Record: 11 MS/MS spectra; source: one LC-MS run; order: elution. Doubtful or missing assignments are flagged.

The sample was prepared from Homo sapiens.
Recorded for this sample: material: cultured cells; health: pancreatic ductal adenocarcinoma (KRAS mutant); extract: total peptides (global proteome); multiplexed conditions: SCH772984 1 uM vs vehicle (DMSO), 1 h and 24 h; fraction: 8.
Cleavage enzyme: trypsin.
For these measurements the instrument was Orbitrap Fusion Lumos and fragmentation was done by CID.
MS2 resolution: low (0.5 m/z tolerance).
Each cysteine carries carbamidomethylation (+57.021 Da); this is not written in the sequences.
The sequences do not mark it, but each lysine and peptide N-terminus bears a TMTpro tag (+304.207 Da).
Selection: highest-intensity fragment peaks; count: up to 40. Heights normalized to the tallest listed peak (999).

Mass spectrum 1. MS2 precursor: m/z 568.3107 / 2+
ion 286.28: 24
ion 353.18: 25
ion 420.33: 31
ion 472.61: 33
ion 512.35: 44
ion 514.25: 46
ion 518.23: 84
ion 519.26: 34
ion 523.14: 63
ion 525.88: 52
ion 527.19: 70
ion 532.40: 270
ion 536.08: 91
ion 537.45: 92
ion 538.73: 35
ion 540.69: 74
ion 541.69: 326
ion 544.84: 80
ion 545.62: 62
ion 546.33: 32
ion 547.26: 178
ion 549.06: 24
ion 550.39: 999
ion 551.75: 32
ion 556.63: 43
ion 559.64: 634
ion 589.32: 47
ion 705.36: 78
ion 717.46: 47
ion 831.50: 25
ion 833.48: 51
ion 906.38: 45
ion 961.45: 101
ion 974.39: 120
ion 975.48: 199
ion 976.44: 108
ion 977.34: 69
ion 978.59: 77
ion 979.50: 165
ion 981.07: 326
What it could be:
1. NQGTQQR (0.95)
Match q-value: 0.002
Species: Homo sapiens
Peaks accounted for:
514.25	y4-H2O
532.40	y4
547.26	b2
559.64	p-H2O^2
589.32	y5
705.36	b4
717.46	y6
833.48	b5
961.45	b6

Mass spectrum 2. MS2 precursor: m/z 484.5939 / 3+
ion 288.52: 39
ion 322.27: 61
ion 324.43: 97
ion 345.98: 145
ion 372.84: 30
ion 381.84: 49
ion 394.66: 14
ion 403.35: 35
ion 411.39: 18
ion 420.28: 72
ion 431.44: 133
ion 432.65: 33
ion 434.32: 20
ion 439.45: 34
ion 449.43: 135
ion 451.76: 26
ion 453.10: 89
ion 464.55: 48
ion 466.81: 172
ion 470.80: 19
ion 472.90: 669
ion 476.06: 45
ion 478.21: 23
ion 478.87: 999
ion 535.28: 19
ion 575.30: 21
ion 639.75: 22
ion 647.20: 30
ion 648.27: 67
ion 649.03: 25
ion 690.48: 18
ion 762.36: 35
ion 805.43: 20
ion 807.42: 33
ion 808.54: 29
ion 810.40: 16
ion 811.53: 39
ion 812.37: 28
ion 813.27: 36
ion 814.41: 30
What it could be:
1. RADDDRFPR (0.30)
Peaks accounted for:
324.43	b3^2
345.98	y5^2
381.84	b4^2
403.35	y6^2
439.45	b5^2
478.87	p-H2O^3
575.30	y4
762.36	b4
805.43	y6

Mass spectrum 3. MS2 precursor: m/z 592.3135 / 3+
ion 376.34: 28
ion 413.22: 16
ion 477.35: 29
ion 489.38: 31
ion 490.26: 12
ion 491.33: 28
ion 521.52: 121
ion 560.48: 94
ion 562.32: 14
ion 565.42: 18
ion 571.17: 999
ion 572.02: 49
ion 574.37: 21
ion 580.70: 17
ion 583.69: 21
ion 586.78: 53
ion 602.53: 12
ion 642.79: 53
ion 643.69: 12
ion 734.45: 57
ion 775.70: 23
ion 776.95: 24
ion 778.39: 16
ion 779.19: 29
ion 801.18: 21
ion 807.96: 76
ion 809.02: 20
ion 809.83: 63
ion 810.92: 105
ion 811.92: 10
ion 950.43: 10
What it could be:
1. ADQDSEAM[+15.9949]KR (0.85)
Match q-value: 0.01
Species: Homo sapiens
Peaks accounted for:
376.34	b1
491.33	b2
521.52	y6^2
642.79	y8^2
734.45	b4
801.18	b9^2

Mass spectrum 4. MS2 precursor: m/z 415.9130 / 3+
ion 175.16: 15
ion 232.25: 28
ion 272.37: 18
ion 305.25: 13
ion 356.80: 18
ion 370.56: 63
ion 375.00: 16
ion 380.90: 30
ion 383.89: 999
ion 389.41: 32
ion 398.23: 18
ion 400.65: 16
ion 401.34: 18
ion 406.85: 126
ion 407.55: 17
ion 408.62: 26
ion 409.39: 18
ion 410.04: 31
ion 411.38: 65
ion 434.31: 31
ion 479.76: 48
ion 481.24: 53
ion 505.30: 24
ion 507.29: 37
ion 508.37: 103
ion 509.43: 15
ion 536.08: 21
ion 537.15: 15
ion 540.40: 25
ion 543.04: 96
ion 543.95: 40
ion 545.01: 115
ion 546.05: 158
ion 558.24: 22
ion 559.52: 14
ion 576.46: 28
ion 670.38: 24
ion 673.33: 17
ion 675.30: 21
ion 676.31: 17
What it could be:
1. EAALERPR (0.65)
Peaks accounted for:
406.85	y7^2
434.31	b1
505.30	b2
576.46	b3
670.38	y5

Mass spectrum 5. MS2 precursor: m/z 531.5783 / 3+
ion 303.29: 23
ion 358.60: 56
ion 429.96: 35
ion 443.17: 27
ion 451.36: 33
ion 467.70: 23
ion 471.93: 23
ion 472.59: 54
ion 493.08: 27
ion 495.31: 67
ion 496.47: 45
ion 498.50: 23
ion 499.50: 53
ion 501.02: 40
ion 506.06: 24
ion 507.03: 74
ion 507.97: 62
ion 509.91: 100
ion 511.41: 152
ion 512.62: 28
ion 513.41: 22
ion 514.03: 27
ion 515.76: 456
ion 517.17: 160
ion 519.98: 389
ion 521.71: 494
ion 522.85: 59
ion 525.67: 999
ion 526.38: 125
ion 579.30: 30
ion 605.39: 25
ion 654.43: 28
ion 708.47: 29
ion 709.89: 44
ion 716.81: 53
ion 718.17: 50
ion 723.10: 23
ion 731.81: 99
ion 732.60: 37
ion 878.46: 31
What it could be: no confident match

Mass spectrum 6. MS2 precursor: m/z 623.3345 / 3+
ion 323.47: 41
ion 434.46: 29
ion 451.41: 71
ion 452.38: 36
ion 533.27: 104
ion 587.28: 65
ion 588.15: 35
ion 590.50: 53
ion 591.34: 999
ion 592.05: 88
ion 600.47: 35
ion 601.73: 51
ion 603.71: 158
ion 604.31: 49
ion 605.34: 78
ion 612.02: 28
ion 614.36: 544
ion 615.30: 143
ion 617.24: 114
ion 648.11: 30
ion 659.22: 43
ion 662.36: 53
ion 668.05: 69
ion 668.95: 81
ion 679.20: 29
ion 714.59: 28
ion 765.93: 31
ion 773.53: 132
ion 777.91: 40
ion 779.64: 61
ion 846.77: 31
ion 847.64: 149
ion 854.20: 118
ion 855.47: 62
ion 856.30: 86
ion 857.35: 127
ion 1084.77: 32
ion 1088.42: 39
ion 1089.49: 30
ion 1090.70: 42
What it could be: no peptide assigned

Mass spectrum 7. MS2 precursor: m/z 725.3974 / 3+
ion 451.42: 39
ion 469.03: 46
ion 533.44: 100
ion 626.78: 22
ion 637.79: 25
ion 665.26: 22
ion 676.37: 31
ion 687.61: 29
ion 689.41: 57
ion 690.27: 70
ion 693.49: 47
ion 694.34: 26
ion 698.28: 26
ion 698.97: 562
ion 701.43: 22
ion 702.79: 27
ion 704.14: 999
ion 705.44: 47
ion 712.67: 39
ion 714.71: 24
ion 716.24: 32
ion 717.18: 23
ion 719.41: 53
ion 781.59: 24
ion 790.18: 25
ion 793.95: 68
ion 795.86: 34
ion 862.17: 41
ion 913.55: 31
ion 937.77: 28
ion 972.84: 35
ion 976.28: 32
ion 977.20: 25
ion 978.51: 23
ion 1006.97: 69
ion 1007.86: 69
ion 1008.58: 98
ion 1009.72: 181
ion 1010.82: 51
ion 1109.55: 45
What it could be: no reliable match

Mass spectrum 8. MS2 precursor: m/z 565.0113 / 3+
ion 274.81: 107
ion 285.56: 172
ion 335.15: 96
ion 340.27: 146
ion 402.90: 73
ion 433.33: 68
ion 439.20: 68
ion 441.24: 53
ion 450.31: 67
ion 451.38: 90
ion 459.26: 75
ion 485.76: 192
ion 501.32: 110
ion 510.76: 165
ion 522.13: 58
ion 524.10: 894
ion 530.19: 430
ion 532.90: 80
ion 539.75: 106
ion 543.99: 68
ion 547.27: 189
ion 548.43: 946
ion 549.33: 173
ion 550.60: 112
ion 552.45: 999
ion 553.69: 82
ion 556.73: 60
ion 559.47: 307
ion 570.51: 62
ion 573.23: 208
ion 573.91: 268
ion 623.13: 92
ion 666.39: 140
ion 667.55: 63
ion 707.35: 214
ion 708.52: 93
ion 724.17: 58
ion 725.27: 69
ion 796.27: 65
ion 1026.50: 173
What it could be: not identified

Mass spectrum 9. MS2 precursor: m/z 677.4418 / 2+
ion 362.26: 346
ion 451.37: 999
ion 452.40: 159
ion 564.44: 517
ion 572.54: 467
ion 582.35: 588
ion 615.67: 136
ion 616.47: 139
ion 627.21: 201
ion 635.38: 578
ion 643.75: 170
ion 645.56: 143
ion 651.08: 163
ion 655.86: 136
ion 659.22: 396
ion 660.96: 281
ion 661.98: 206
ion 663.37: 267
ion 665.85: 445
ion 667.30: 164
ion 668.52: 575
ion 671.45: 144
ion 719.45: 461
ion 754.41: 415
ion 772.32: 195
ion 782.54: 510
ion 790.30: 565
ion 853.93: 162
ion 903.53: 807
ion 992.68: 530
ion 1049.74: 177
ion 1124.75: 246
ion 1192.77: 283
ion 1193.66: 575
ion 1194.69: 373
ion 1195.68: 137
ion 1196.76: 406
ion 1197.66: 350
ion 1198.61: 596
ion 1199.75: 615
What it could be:
1. GPIFALK (0.85)
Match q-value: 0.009
Peaks accounted for:
362.26	b1
451.37	y1
452.40	y1 iso1
564.44	y2
572.54	b3
635.38	y3
668.52	p-H2O^2
719.45	b4
782.54	y4
903.53	b6
992.68	y6

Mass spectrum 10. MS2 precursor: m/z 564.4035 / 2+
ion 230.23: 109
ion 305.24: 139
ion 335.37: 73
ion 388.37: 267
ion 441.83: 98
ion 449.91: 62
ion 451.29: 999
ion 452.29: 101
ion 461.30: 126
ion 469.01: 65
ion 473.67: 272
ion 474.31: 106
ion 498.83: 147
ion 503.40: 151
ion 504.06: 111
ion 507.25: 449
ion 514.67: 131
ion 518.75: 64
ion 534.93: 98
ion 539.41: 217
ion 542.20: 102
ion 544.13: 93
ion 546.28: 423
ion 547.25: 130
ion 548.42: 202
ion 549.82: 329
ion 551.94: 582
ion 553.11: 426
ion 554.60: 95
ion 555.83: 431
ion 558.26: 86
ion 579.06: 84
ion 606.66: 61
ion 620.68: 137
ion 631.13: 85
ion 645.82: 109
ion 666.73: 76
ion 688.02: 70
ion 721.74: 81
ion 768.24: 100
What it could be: no peptide assigned

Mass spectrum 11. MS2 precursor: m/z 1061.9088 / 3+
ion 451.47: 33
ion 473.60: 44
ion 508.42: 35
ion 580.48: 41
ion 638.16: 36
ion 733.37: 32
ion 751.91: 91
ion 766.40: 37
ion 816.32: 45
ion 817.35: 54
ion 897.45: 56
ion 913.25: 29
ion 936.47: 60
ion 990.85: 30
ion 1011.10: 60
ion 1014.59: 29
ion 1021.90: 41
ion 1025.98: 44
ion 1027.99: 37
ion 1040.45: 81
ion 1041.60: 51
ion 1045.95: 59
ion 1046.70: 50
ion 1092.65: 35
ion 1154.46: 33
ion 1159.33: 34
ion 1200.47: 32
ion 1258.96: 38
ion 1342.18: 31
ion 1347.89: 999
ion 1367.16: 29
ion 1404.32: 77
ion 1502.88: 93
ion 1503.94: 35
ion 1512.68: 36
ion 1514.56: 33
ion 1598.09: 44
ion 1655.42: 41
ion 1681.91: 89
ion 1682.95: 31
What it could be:
1. SQTQTLESLEFIPQHVGAFSVEK (0.90)
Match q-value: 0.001
Species: Homo sapiens
Peaks accounted for:
451.47	y1
580.48	y2
751.91	y11^2
766.40	y4
1092.65	b7
1367.16	b22^2
1502.88	y11
1503.94	y11 iso1
1681.91	b12
1682.95	b12 iso1